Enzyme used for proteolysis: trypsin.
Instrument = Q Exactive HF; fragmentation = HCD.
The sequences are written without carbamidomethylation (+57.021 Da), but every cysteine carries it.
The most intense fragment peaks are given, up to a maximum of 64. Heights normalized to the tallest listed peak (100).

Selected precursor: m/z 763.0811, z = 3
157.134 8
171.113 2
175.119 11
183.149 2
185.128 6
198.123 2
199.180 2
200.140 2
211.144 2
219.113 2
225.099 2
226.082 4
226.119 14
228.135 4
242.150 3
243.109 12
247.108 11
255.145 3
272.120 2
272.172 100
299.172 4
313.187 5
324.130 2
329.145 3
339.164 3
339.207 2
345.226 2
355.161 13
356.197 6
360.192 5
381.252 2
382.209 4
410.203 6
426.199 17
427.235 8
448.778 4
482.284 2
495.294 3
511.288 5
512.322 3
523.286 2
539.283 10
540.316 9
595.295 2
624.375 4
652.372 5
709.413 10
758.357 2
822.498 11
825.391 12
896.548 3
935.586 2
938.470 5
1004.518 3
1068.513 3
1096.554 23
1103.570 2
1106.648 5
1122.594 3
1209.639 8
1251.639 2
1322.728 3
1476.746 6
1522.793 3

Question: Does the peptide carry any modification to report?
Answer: No modifications to list.

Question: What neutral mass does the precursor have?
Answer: Take the m/z, subtract 1.00728, multiply what remains by 3, and you get 2286.221 Da.

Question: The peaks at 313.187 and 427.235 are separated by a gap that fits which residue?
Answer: The gap comes to 114.048. The residue that fits is asparagine (N), residue mass 114.043.

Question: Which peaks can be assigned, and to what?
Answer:
- 157.134: a2
- 175.119: y1
- 183.149: int(LP-CO)
- 185.128: b2
- 198.123: int(PQ-CO)
- 200.140: int(NL-CO)
- 211.144: int(LP)
- 226.119: int(PQ)
- 228.135: int(NL)
- 242.150: int(LQ)
- 243.109: int(QN)
- 255.145: y2-NH3
- 272.172: y2
- 313.187: b3
- 324.130: int(HAD)
- 329.145: int(QEA)
- 355.161: int(PQE)
- 410.203: b4-NH3
- 426.199: int(PQEA)
- 427.235: b4
- 512.322: a5
- 523.286: b5-NH3
- 539.283: int(PQEAI)
- 540.316: b5
- 595.295: y5
- 758.357: y6
- 1096.554: y9
- 1209.639: y10
- 1322.728: y11
- 1522.793: y13

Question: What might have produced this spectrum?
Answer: ALQNLPQEAILPLQYHADPR
Chance of being right: 99%

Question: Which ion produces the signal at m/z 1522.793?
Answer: That peak, m/z 1522.793, is y13: the last 13 residues (EAILPLQYHADPR), charge 1+.

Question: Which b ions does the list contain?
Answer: b2, b3, b4 and b5.

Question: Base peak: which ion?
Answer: m/z 272.172 represents y2, namely the last 2 residues (PR), charge 1+.